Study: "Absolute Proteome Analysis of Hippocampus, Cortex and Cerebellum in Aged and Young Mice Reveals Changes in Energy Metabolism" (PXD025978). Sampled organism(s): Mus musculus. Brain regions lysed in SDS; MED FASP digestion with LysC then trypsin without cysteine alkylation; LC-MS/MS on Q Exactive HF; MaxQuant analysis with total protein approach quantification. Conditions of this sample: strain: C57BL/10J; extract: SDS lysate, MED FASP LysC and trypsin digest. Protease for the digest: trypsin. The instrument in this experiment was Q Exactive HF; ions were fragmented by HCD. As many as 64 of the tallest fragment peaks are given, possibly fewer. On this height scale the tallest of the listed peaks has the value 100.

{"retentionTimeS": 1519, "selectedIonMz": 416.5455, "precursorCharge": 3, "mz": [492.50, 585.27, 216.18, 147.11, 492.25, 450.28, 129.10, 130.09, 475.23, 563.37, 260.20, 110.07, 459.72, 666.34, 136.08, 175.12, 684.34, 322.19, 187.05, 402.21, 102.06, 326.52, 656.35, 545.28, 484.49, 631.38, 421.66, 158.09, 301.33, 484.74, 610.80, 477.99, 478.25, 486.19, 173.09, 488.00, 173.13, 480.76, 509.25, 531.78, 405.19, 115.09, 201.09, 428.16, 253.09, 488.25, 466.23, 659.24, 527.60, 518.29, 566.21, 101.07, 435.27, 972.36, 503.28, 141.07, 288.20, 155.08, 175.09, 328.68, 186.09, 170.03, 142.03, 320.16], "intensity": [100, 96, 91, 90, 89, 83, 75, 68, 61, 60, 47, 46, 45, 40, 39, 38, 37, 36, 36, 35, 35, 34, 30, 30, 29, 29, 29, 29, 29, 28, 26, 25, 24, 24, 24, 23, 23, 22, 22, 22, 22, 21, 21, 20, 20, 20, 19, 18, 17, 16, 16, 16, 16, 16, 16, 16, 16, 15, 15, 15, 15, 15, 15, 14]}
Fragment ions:
| m/z | ion |
|---|---|
| 102.06 | imm E |
| 129.10 | y1-18 |
| 130.09 | y1-17 |
| 147.11 | y1 |
| 158.09 | a2 |
| 175.09 | y3^2 |
| 186.09 | b2 |
| 466.23 | y8-18^2 |
| 475.23 | y8^2 |
| 484.74 | b9-18^2 |
| 531.78 | y9^2 |
Best candidate: NALEDRSISDK (likely)